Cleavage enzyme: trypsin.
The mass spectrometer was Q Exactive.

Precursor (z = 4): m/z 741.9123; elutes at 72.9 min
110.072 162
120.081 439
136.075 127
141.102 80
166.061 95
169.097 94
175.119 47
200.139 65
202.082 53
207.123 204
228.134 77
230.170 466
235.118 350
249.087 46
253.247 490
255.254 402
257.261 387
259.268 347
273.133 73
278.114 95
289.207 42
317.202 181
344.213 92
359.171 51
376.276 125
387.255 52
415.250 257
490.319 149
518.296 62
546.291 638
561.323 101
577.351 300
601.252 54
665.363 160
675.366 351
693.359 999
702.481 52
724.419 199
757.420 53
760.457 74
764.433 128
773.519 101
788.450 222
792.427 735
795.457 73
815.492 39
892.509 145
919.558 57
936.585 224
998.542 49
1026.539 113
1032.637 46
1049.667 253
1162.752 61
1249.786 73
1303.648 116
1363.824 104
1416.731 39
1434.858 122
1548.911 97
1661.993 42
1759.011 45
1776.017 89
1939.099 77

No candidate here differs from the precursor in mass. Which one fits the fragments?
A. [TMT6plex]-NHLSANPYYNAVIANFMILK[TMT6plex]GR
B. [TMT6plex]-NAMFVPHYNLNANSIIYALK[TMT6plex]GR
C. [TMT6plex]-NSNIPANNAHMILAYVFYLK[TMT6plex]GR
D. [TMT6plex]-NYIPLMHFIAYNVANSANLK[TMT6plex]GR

Option: B; peptide: [TMT6plex]-NAMFVPHYNLNANSIIYALK[TMT6plex]GR.

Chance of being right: 0.99
Fragment annotation:
175.119: y1
702.481: y4
773.519: y5
936.585: y6
1049.667: y7
1162.752: y8
1249.786: y9
1363.824: y10
1434.858: y11
1548.911: y12
1661.993: y13
1939.099: y15
344.213: b1
415.250: b2
546.291: b3
693.359: b4
792.427: b5
1026.539: b7
1303.648: b9
1416.731: b10
919.558: y6-NH3
1032.637: y7-NH3
1759.011: y14-NH3
387.255: a2
518.296: a3
665.363: a4
764.433: a5
998.542: a7
200.139: internal NL-CO
202.082: internal NS
207.123: internal PH-CO
228.134: internal NL
235.118: internal PH
278.114: internal YN
110.072: immonium H
120.081: immonium F
136.075: immonium Y
230.170: tag ion